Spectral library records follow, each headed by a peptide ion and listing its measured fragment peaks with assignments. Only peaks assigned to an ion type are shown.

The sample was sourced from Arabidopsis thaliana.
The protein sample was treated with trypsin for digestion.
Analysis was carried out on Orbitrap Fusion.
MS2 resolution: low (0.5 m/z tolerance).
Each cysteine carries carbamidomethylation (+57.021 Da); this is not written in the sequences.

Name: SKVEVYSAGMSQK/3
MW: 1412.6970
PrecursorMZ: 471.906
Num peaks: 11
147.07 5 y1
216.13 5 b2
353.58 20 b6^2
354.88 15 y7^2
397.33 28 b7^2
423.57 100 b8-H2O^2
543.23 15 b5
550.51 29 y10^2
621.21 20 y6
706.34 13 b6
708.38 16 y7
ID confidence: high